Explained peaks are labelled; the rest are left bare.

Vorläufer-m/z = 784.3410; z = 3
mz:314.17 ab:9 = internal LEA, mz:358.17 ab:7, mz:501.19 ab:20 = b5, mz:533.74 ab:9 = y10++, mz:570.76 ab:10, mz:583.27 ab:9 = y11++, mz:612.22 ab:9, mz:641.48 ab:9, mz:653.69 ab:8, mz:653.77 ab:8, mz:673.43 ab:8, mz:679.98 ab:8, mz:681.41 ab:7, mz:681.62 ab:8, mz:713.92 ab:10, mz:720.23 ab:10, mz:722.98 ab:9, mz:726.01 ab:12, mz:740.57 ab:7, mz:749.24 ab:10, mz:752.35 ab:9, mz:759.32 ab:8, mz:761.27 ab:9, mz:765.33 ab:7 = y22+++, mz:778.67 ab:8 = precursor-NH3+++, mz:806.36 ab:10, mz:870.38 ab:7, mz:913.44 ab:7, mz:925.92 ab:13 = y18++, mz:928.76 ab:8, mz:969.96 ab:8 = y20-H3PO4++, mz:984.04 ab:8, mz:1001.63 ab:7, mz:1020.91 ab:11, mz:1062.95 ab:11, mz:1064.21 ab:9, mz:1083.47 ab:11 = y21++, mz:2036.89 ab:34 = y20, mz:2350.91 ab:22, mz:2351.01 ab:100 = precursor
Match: GQEADLEAGGEEVPEANGS(+79.97)AGKR - 60% / another sequence or form - 40%

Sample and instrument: Biological source: Homo sapiens. Conditions of this sample: strain: HEK293T; material: cell lysate; extract: TiO2 phosphopeptide enrichment; genotype: GFP only (control). Protease for the digest: trypsin.